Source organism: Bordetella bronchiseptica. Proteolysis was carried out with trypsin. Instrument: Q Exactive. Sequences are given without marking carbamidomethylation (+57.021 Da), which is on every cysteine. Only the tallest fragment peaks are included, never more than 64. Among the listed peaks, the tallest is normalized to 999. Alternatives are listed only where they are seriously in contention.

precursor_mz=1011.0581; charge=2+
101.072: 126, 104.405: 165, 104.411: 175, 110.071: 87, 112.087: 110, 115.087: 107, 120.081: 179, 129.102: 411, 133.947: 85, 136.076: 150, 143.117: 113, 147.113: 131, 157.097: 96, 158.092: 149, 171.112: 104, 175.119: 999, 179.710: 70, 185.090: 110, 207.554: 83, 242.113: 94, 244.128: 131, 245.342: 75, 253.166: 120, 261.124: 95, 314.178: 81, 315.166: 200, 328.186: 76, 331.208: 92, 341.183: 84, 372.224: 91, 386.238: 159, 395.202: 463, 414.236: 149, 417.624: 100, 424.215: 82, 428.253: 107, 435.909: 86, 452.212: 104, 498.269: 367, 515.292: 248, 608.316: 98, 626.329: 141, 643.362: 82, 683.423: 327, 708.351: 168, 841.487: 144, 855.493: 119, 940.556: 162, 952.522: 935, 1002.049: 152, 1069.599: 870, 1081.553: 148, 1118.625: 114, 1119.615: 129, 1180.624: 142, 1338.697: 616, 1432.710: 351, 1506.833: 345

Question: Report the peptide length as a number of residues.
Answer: Residue count: 20.

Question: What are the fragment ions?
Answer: [(175.119, "y1 +R"), (331.208, "y3 +GV"), (515.292, "y5 +PS"), (841.487, "y8 +VVQ"), (940.556, "y9 +V"), (1069.599, "y10 +E"), (1338.697, "y13 +PGD"), (171.112, "b2 +VA"), (315.166, "b4 +SG"), (414.236, "b5 +V"), (683.423, "b7 +LR"), (952.522, "b10 +PGD"), (1081.553, "b11 +E"), (1180.624, "b12 +V"), (1506.833, "b15 +VVQ"), (158.092, "y1-NH3"), (498.269, "y5-NH3"), (626.329, "y6-NH3"), (143.117, "a2"), (386.238, "a5"), (1002.049, "p-H2O^2"), (129.102, "int GV-CO"), (157.097, "int GV"), (185.090, "int PS"), (242.113, "int PSG"), (244.128, "int SGV"), (328.186, "int EVV"), (341.183, "int PSGV"), (101.072, "Imm-Q"), (112.087, "Imm-R-NH3")]

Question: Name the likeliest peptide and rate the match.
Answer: VASGVLRPGDEVVVQPSGVR (0.99)